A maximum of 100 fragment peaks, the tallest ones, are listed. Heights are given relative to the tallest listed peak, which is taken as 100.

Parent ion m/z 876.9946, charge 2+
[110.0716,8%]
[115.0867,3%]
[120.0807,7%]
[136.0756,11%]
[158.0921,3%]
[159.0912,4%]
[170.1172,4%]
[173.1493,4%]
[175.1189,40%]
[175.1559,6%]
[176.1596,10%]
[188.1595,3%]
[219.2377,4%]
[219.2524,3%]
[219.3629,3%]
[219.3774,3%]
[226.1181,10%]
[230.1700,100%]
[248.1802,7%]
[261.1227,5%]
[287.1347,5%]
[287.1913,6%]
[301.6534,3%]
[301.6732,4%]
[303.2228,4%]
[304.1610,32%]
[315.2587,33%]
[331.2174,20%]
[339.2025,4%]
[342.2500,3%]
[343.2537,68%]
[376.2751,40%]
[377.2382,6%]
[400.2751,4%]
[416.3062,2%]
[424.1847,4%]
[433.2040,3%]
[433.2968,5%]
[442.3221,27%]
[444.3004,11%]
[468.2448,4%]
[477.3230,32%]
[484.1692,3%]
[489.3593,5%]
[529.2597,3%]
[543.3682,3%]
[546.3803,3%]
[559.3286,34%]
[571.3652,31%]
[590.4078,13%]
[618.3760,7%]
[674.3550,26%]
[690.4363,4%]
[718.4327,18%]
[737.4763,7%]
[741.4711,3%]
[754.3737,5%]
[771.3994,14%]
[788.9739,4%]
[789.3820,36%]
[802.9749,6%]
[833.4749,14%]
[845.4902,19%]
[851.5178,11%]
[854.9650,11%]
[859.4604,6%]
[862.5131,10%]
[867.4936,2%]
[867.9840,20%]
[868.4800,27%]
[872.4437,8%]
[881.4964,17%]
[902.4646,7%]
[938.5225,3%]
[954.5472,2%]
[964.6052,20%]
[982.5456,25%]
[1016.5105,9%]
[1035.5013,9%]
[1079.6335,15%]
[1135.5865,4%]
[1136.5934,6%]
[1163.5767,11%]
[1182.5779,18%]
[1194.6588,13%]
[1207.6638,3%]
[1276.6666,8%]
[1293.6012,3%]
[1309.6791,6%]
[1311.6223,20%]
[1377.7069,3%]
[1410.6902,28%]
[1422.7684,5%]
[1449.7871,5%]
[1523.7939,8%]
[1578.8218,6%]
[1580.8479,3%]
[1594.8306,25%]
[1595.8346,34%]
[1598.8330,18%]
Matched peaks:
120.0807,imm F
230.1700,tag ion
303.2228,a1
331.2174,b1
376.2751,y1
416.3062,a2
444.3004,b2
477.3230,y2
559.3286,b3
590.4078,y3
674.3550,b4
737.4763,y4
789.3820,b5
851.5178,y5
867.9840,precursor-18^2
868.4800,precursor-17^2
902.4646,b6
964.6052,y6
1016.5105,b7
1079.6335,y7
1135.5865,a8
1163.5767,b8
1194.6588,y8
1276.6666,b9
1309.6791,y9
1377.7069,b10
1422.7684,y10
ID: (tmt)-TIDN(deam)DINFITK(tmt) [0.99]
PTMs: a TMT 6/10/11-plex tag on the N-terminus, deamidation on N4 and a TMT 6/10/11-plex tag on K11
Error: +2.0 ppm
Explained intensity: 39%
Bond coverage: 10 of 10
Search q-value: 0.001
Protein match: ATP-dependent 6-phosphofructokinase (DQK91_12980, A0A6P1ZFX2)

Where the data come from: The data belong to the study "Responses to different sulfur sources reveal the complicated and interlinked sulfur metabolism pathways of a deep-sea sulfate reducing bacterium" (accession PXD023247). Organism: Oceanidesulfovibrio marinus. Experimental condition: run type: fraction series; strain: CS1; material: cells. The sample was digested using trypsin. Instrument: Q Exactive Plus; fragmentation: HCD.